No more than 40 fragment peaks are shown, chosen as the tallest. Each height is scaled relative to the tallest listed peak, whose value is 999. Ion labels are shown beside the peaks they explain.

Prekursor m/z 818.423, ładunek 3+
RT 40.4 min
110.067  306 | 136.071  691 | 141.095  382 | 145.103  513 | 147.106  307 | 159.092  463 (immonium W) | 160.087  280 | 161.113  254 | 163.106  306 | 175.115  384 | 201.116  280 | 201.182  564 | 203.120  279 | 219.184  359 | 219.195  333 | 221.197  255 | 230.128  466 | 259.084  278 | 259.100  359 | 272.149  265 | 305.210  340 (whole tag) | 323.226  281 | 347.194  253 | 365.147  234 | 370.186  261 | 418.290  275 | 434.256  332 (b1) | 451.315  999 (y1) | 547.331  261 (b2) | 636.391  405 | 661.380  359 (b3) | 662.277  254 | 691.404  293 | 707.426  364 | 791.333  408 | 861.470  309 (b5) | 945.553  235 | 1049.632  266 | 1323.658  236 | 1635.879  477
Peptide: [+304.2054]-ELNAEPVIPEGFSEWK[+304.2054] 90%
Matched intensity: 22% | Stretches of unproven order: A4-E5, P6-W15

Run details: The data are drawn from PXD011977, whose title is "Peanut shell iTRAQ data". Taxon: Arachis hypogaea. iTRAQ-labelled peptides pooled, fractionated by high-pH (pH 9.8) reversed-phase HPLC on a Prominence system, fractions analysed on a TripleTOF 5600. Conditions of this sample: run type: fraction series; material: shell; extract: high-pH reversed-phase peptide fraction; itraq channels: mixed treatment conditions. The digest was prepared with trypsin. The measurements were made on TripleTOF 5600.